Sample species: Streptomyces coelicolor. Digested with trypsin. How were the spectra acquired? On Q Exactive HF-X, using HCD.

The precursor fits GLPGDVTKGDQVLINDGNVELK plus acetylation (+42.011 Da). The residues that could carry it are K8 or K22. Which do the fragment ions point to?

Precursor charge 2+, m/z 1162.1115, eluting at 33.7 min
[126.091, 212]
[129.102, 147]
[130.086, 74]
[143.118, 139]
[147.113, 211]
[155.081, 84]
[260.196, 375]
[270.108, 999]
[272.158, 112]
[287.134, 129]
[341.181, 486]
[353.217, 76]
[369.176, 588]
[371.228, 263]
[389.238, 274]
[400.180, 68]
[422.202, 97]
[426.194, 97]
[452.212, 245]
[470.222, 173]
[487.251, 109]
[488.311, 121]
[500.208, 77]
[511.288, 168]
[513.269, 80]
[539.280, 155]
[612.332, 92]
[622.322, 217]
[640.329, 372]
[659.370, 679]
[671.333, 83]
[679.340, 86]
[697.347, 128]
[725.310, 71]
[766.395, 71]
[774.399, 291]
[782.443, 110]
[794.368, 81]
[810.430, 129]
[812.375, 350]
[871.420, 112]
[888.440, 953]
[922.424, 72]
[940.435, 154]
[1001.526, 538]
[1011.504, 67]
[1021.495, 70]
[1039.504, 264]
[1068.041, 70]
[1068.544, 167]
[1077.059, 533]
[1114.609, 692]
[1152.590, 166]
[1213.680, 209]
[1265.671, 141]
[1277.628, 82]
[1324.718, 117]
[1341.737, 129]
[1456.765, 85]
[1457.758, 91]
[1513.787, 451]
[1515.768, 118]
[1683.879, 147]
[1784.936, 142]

On the basis of y_6 at 659.370, y_9 at 1001.526 and y_10 at 1114.609, the site that fits is K8, not K22. The modification is on K8: GLPGDVTK[+42.0106]GDQVLINDGNVELK.

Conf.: 99%
Ions assigned:
ion	m/z
immonium K(ac)-17	126.09
y_1-18	129.10
y_1-17	130.09
a_2	143.12
y_1	147.11
int PG	155.08
y_2	260.20
int PGD	270.11
int TK[+42.0106]	272.16
int PGDV	369.18
y_3-18	371.23
y_3	389.24
int GDQV	400.18
b_5-18	422.20
int PGDVT	470.22
y_4	488.31
a_6	511.29
b_6	539.28
a_7	612.33
b_7-18	622.32
b_7	640.33
y_6	659.37
y_7	774.40
a_8	782.44
b_8	810.43
y_8-17	871.42
y_8	888.44
y_9	1001.53
y_20-17^2+	1068.54
y_20^2+	1077.06
y_10	1114.61
y_11	1213.68
y_12-17	1324.72
y_12	1341.74
y_13	1456.77
y_13 isotope	1457.76
y_14	1513.79
y_15	1683.88
y_16	1784.94